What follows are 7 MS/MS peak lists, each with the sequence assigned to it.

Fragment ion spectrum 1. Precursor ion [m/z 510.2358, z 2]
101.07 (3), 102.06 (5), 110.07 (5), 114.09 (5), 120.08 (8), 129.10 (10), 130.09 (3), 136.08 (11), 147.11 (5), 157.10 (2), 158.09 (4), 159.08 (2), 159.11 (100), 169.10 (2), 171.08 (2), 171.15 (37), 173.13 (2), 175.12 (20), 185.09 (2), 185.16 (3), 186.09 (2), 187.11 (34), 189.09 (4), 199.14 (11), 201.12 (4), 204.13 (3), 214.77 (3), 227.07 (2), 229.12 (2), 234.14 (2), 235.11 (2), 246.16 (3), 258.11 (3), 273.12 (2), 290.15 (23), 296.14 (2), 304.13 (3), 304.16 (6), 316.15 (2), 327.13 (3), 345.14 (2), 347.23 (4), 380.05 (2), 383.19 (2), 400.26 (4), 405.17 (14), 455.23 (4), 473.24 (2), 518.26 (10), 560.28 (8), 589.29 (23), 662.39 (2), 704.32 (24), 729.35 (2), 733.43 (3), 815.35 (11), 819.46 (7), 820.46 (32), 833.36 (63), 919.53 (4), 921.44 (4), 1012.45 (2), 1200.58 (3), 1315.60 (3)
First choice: SVEDALDDR, probability 0.99
Elemental formula: C40H66N12O19
Calculated monoisotopic mass: 1018.4567 Da
Precursor error: +0.3 ppm
Bond coverage: 7 of 8
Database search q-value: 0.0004
Peak annotations:
ion	m/z
a2	159.11
y7	833.36
b2	187.11
y6	704.32
y2	290.15
y5	589.29
y1	175.12
y3	405.17
y7-H2O	815.35
y4	518.26
imm. E	102.06
internal-VE-CO	201.12
y1-NH3	158.09
b3	316.15
y2-NH3	273.12
internal-VE	229.12
b2-H2O	169.10

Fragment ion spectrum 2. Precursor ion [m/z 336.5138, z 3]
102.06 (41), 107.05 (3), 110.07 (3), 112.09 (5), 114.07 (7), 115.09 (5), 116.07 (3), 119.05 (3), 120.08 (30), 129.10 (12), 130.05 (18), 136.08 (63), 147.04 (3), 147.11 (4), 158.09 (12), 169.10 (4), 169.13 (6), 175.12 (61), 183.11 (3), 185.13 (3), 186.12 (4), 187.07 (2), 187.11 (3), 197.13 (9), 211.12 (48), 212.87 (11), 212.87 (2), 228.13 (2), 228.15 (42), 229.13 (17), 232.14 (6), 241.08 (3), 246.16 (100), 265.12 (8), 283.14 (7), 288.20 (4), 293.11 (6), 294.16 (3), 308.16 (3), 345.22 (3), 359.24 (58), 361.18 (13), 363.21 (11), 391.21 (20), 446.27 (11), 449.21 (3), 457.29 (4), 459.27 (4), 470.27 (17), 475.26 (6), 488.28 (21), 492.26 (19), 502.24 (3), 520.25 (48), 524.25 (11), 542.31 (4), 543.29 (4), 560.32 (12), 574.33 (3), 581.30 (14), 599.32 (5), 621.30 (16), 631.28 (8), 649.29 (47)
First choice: ARYEEIAR, probability 0.99
Elemental formula: C43H70N14O14
Calculated monoisotopic mass: 1006.5196 Da
Precursor error: -0.0 ppm
Bond coverage: 6 of 7
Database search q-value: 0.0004
Peak annotations:
ion	m/z
y2	246.16
imm. Y	136.08
y1	175.12
y3	359.24
b4	520.25
b2-NH3	211.12
b5	649.29
b2	228.15
imm. E	102.06
y4	488.28
b3	391.21
a4	492.26
y2-NH3	229.13
y4-H2O	470.27
a5	621.30
y1-NH3	158.09
a3	363.21
b5-H2O	631.28
internal-YE-CO	265.12
internal-YE	293.11
imm. R-NH3	112.09
y5-H2O	599.32
internal-IA	185.13
b4-H2O	502.24
internal-RYE	449.21

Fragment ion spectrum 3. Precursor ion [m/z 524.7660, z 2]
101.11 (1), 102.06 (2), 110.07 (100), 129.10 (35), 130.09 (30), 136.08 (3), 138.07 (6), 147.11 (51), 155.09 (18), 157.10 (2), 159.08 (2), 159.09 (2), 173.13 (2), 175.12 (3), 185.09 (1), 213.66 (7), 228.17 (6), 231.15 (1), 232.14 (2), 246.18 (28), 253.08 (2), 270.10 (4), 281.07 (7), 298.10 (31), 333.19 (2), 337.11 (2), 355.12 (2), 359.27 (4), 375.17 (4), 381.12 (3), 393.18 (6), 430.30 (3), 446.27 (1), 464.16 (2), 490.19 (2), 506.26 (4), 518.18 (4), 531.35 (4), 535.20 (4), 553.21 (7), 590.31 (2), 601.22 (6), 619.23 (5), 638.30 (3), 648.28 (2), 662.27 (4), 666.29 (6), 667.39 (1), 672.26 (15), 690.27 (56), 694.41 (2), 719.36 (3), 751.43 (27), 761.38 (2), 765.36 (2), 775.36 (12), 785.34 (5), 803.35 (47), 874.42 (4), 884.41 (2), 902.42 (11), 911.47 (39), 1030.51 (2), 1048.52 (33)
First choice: HC(cam)GYTAIVK, probability 0.99
Elemental formula: C46H73N13O13S
Calculated monoisotopic mass: 1047.5172 Da
Precursor error: +0.3 ppm
Bond coverage: 8 of 8
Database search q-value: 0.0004
Peak annotations:
ion	m/z
imm. H	110.07
b6	690.27
y1	147.11
b7	803.35
y8	911.47
y1-H2O	129.10
p	1048.52
b2	298.10
y1-NH3	130.09
y2	246.18
y7	751.43
b6-H2O	672.26
a7	775.36
b8	902.42
b7-H2O++	393.18
b5-H2O	601.22
y2-H2O	228.17
b7-H2O	785.34
b5	619.23
a2	270.10
y3	359.27
b4	518.18
a6	662.27
a8	874.42
y5	531.35
imm. Y	136.08
y4	430.30
internal-C(cam)GY	381.12
b8-H2O	884.41
y6	694.41
a4	490.19
b3	355.12
b3-H2O	337.11
imm. K	101.11

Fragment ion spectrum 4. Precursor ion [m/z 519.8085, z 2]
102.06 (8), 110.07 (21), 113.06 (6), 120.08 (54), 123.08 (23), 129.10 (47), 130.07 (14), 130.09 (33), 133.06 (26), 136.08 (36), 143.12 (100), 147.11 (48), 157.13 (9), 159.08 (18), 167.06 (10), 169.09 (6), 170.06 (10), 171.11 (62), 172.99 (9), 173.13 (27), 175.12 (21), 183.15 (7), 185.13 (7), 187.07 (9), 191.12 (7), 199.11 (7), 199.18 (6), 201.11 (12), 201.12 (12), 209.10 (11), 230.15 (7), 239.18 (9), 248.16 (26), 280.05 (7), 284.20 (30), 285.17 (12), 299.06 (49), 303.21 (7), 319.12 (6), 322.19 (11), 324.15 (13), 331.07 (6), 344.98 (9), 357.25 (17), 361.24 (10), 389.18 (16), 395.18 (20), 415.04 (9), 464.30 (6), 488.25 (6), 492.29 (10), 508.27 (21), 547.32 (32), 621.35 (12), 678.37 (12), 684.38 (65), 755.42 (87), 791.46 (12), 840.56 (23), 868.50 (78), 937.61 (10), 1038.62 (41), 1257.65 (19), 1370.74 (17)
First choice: GLLAHWLTK, probability 0.99
Elemental formula: C50H79N13O11
Calculated monoisotopic mass: 1037.6022 Da
Precursor error: +0.2 ppm
Bond coverage: 7 of 8
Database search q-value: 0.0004
Peak annotations:
ion	m/z
a2	143.12
y6	755.42
y7	868.50
y5	684.38
b2	171.11
y1	147.11
y1-H2O	129.10
p	1038.62
y1-NH3	130.09
y4	547.32
b3	284.20
y2	248.16
internal-LAHW	508.27
imm. H	110.07
internal-AHW	395.18
internal-HW	324.15
b6	678.37
b7	791.46
internal-LAH	322.19
internal-AH	209.10
b5	492.29
y3	361.24
internal-LA-CO	157.13
y2-H2O	230.15
internal-LA	185.13
a5	464.30

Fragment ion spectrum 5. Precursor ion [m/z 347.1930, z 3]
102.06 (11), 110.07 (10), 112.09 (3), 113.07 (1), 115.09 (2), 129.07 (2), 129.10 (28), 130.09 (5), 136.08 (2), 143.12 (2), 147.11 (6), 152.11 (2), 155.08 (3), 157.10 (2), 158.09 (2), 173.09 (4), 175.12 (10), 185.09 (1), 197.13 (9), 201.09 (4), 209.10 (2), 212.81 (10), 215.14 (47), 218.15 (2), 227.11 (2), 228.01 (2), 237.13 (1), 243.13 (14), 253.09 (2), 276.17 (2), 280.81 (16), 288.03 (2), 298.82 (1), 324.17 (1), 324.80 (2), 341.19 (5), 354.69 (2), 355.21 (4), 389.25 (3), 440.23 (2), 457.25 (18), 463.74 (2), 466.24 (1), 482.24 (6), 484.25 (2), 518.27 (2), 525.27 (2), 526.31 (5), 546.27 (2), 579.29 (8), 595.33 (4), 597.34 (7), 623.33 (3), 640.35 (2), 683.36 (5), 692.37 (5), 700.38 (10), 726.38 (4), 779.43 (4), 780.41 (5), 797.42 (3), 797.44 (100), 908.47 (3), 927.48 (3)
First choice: LEPSRPGGAR, probability 0.99
Elemental formula: C43H74N16O14
Calculated monoisotopic mass: 1038.5570 Da
Precursor error: +0.1 ppm
Bond coverage: 5 of 9
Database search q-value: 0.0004
Peak annotations:
ion	m/z
y8	797.44
a2	215.14
y5	457.25
b2	243.13
imm. E	102.06
y7	700.38
y1	175.12
y7-NH3	683.36
y8-NH3	780.41
p-H2O+++	341.19
y8-H2O	779.43
imm. R-NH3	112.09
y9-H2O	908.47
internal-PG	155.08
internal-GA	129.07
y5-NH3	440.23
y9++	463.74
y1-NH3	158.09
internal-PS-CO	157.10
internal-PS	185.09

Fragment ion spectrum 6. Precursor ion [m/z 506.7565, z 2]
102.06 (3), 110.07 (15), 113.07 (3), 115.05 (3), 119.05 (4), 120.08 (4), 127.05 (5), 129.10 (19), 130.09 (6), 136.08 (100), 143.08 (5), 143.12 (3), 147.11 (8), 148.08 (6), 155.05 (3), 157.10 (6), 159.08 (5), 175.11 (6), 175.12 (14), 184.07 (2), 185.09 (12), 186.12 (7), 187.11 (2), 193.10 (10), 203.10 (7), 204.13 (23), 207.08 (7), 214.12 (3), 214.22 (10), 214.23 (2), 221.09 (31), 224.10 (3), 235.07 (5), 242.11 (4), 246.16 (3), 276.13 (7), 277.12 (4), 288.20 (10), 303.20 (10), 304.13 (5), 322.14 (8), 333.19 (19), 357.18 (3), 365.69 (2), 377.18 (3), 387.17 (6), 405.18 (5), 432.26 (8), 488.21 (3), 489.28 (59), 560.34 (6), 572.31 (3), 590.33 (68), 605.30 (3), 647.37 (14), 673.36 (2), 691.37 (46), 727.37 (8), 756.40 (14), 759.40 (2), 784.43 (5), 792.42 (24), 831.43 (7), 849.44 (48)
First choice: YGTTTGVSAR, probability 0.99
Elemental formula: C42H69N13O16
Calculated monoisotopic mass: 1011.4985 Da
Precursor error: -0.1 ppm
Bond coverage: 9 of 9
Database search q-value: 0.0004
Peak annotations:
ion	m/z
imm. Y	136.08
y6	590.33
y5	489.28
y9	849.44
y7	691.37
b2	221.09
y8	792.42
internal-GV-CO	129.10
y3	333.19
y1	175.12
internal-TT-H2O	185.09
a2	193.10
b3	322.14
y4	432.26
y9-H2O	831.43
internal-TT	203.10
internal-TT-CO	175.11
internal-GV	157.10
b3-H2O	304.13
internal-GT	159.08
b4-H2O	405.18
y2	246.16
y6-H2O	572.31
y7-H2O	673.36
internal-VS	187.11

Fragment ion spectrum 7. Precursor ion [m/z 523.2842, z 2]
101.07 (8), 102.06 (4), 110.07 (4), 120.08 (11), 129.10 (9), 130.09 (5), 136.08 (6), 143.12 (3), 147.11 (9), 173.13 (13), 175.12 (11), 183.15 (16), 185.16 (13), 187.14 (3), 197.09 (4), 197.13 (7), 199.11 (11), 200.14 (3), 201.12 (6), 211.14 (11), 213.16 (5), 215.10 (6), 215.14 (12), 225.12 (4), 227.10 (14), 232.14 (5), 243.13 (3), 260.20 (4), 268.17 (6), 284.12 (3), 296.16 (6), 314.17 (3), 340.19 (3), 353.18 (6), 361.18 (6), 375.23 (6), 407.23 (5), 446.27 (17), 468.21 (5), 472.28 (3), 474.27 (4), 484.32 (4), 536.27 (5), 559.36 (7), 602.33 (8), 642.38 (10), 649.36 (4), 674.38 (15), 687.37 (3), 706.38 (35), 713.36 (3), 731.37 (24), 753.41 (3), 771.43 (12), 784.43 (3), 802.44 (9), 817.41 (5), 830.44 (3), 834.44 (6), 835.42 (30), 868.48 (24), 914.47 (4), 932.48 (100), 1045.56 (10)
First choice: LPEGLEM(ox)LK, probability 0.99
Elemental formula: C46H80N10O15S
Calculated monoisotopic mass: 1044.5525 Da
Precursor error: +1.3 ppm
Bond coverage: 8 of 8
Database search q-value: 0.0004
Peak annotations:
ion	m/z
y8	932.48
y6	706.38
y7	835.42
y8-CH4SO	868.48
a2	183.15
y7-CH4SO	771.43
b2	211.14
y6-CH4SO	642.38
p	1045.56
y1-H2O	129.10
y1	147.11
y1-NH3	130.09
y7-H2O	817.41
y3	407.23
y4	536.27
y2	260.20
y8-H2O	914.47
y5	649.36
imm. E	102.06
y4-CH4SO	472.28
internal-PEG	284.12
b3	340.19

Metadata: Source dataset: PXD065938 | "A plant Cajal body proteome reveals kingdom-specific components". Sample origin: Nicotiana benthamiana. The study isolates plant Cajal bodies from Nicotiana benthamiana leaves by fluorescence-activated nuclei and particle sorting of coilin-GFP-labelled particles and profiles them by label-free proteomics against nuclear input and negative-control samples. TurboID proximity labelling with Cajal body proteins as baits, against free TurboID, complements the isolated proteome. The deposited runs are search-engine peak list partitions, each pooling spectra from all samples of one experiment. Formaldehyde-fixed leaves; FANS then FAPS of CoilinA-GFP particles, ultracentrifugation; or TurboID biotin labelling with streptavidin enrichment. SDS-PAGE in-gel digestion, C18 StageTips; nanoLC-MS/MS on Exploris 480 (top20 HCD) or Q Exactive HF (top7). Experimental condition: material: leaf; extract: streptavidin-enriched biotinylated proteins; treatment: biotin labelling; method: Q Exactive HF, top7; pooled peak list. Digestion of the proteins employed trypsin. Charge deconvolution was applied to those fragments whose charge was readable.